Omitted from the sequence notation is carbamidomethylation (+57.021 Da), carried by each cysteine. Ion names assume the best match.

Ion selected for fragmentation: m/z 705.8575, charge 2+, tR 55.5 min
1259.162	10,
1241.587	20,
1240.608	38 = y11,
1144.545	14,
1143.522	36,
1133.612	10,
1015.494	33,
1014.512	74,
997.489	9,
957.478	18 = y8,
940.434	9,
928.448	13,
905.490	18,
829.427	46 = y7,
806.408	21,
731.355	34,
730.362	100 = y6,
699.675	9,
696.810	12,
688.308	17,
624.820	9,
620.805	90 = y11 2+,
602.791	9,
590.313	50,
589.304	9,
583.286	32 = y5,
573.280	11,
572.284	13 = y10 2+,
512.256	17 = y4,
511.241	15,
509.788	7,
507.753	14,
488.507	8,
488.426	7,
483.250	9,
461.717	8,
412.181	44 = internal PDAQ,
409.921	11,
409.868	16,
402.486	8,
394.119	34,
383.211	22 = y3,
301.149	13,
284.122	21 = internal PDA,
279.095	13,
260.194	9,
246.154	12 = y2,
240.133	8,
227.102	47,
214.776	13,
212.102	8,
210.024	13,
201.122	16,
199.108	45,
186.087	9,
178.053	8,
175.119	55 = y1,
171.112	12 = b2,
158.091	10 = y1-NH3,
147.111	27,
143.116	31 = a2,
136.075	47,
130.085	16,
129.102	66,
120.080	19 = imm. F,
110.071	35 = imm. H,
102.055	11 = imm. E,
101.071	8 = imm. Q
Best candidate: AVPDAQVFAEHAR
Confidence: secure
Modified residues: none | Elemental formula: C62H95N19O19 | Intensity explained: 41% | Backbone bonds with an ion: 10 of 12 | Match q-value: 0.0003 | Neutral mass: 1409.700 Da | Order not shown by the fragments: A1-V2, D4-A5

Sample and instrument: The sample was obtained from Dreissena rostriformis bugensis. Experimental condition: material: digestive gland. The protease here was trypsin. The instrument was Q Exactive HF-X.